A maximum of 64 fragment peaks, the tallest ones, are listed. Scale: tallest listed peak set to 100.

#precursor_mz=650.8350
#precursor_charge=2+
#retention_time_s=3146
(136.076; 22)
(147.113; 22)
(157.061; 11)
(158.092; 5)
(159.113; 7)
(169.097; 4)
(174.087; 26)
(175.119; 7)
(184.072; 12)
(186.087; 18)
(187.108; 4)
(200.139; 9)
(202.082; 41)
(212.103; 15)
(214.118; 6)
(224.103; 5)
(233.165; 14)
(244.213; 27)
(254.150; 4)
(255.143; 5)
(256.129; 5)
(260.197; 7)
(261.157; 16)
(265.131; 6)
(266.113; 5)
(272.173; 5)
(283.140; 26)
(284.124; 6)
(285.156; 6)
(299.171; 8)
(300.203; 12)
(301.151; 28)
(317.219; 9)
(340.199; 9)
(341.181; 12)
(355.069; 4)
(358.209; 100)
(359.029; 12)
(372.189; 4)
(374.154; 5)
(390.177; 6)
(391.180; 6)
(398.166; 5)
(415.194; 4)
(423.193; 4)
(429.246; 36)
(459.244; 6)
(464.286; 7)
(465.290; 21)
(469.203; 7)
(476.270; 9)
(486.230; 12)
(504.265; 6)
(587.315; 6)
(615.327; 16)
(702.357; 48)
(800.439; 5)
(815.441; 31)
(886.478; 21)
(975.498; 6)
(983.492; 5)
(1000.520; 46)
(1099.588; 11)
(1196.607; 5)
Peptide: NSVNAISWAPNK [99%]
PTMs: none | Precursor error: -1.3 ppm | Precursor neutral mass: 1299.655 Da
Assigned peaks:
ion	m/z
y1	147.113
internal-NA-CO	158.092
internal-SV-CO	159.113
internal-AP	169.097
a2	174.087
b2-H2O	184.072
internal-NA	186.087
internal-SV	187.108
b2	202.082
internal-PN	212.103
internal-VN	214.118
y2	261.157
b3-H2O	283.140
b3-NH3	284.124
internal-VNA	285.156
internal-NAI	299.171
b3	301.151
y3-H2O	340.199
y3-NH3	341.181
y3	358.209
internal-SVNA	372.189
b4-NH3	398.166
b4	415.194
y4	429.246
b5-NH3	469.203
b5	486.230
y5	615.327
y6	702.357
y7	815.441
y8	886.478
y9-NH3	983.492
y9	1000.520
y10	1099.588

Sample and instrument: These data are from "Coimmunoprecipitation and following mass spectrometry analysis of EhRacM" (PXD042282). Species of origin: Entamoeba histolytica HM-1:IMSS. Sample conditions: strain: HM-1:IMSS; material: trophozoites; genotype: empty vector (pEhEx-HA mock); treatment: DSP crosslinking; medium: BIS medium; extract: anti-HA co-immunoprecipitation eluate. Proteolysis: trypsin. The instrument was Orbitrap Fusion Lumos.